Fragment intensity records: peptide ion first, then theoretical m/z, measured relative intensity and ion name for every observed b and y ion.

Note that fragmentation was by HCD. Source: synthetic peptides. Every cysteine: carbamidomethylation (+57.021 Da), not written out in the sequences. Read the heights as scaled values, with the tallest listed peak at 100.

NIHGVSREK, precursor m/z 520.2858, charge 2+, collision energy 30
147.11	7	y1+
228.13	4	b2+
365.19	14	b3+
406.72	100	y7++
422.21	3	b4+
447.23	3	b8++
463.26	5	y8++
519.29	8	y4+
521.28	1	b5+
618.36	5	y5+
675.38	45	y6+
812.44	31	y7+

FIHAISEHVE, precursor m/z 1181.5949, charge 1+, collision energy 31
384.19	26	y3+
398.22	54	b3+
469.26	100	b4+
582.34	51	b5+
600.26	27	y5+
669.37	26	b6+
713.35	22	y6+
784.38	24	y7+
798.41	39	b7+
921.44	31	y8+
935.47	69	b8+
1034.53	41	y9+

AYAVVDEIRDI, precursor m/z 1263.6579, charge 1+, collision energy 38
235.11	72	b2+
306.14	100	b3+
403.23	22	y3+
405.21	25	b4+
504.28	3	b5+
516.31	24	y4+
619.31	3	b6+
645.36	28	y5+
760.38	3	y6+
1017.54	4	b9+
1132.56	5	b10+

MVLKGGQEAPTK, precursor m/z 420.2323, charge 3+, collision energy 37
147.11	45	y1+
231.12	14	b2+
248.16	29	y2+
345.21	100	y3+
416.25	30	y4+
458.25	28	y9++
514.79	3	y10++
545.29	10	y5+
730.37	10	y7+
787.39	80	y8+
915.49	19	y9+

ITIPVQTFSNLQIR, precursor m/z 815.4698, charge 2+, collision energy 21
175.12	2	y1+
215.14	3	b2+
288.20	1	y2+
416.26	2	y3+
553.80	1	y9++
651.86	100	y11++
708.40	18	y12++
730.42	4	y6+
877.49	4	y7+
978.54	19	y8+
1106.60	5	y9+
1205.66	1	y10+
1302.72	20	y11+

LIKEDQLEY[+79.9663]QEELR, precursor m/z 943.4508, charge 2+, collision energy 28
175.12	12	y1+
227.18	3	b2+
288.20	5	y2+
355.27	3	b3+
417.25	5	y3+
484.31	15	b4+
599.34	13	b5+
674.35	8	y5+
727.40	4	b6+
830.37	100	y12++
840.48	4	b7+
886.91	10	y13++
917.38	21	y6+
969.53	3	b8+
1046.42	23	y7+
1159.50	23	y8+
1212.55	4	b9+
1287.56	5	y9+
1402.59	30	y10+
1531.63	22	y11+
1598.70	3	b12+

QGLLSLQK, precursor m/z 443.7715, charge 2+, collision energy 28
147.11	23	y1+
186.09	7	b2+
275.17	15	y2+
294.69	5	y5++
299.17	10	b3+
351.23	3	y6++
388.26	15	y3+
475.29	100	y4+
499.29	1	b5+
588.37	42	y5+
612.37	1	b6+
701.46	13	y6+
740.43	2	b7+
758.48	14	y7+

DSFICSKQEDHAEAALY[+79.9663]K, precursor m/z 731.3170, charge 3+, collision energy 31
147.11	17	y1+
203.07	14	b2+
350.13	46	b3+
390.14	65	y2+
463.22	11	b4+
491.72	21	y8++
503.23	20	y3+
549.24	8	y9++
574.26	21	y4+
645.30	26	y5+
674.29	19	b11++
741.83	18	y12++
774.34	36	y6+
785.35	48	y13++
845.38	54	y7+
865.37	100	y14++
921.91	54	y15++
982.44	15	y8+
995.44	13	y16++
1095.48	10	b9+
1210.50	15	b10+
1226.51	10	y10+

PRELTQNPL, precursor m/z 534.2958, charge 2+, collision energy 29
132.10	1	y1+
229.15	100	y2+
254.16	2	b2+
343.20	7	y3+
363.20	3	b6++
383.20	1	b3+
420.22	15	b7++
468.75	7	b8++
496.29	5	b4+
572.30	1	y5+
597.34	6	b5+
725.39	23	b6+
839.44	89	b7+

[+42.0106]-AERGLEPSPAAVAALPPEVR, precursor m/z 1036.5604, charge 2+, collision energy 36
175.12	52	y1+
243.10	4	b2+
274.19	100	y2+
399.20	30	b3+
456.22	3	b4+
500.28	7	y4+
525.76	17	b10++
561.28	16	b11++
569.30	18	b5+
597.34	85	y5+
610.82	9	b12++
646.34	4	b13++
698.35	88	b6+
710.42	13	y6+
781.46	9	y7+
852.49	20	y8+
882.43	15	b8+
915.52	23	y18++
951.56	11	y9+
1050.52	8	b10+
1121.56	19	b11+
1190.69	23	y12+
1220.63	5	b12+
1277.72	5	y13+
1291.66	4	b13+
1362.70	19	b14+
1374.77	87	y14+
1475.79	30	b15+
1503.82	9	y15+
1673.92	7	y17+
1798.93	12	b18+

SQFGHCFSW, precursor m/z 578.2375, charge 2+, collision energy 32
205.10	100	y1+
216.10	93	b2+
292.13	67	y2+
363.17	5	b3+
476.19	3	b8++
557.25	21	b5+
599.23	6	y4+
717.28	36	b6+
736.29	42	y5+
793.31	17	y6+
864.35	30	b7+
940.38	49	y7+
951.38	29	b8+

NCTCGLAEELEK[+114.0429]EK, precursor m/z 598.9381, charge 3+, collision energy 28
147.11	18	y1+
275.08	30	b2+
276.16	10	y2+
376.13	5	b3+
380.71	15	y5++
509.76	5	y7++
518.29	53	y3+
545.27	13	y8++
593.18	39	b5+
601.82	3	y9++
630.33	12	y10++
647.34	100	y4+
706.26	38	b6+
710.34	20	y11++
760.42	90	y5+
760.87	21	y12++
777.30	22	b7+
840.88	9	y13++
889.46	59	y6+
906.34	15	b8+
1018.51	45	y7+
1035.39	18	b9+
1089.54	36	y8+
1202.63	4	y9+
1259.65	8	y10+

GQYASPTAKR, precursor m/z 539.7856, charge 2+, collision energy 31
175.12	12	y1+
186.09	100	b2+
286.68	6	y5++
303.21	2	y2+
330.20	12	y6++
349.15	41	b3+
365.71	6	y7++
374.25	2	y3+
420.19	9	b4+
447.25	54	y8++
475.30	3	y4+
507.22	5	b5+
511.27	3	y9++
572.35	84	y5+
659.38	87	y6+
730.42	86	y7+
893.48	94	y8+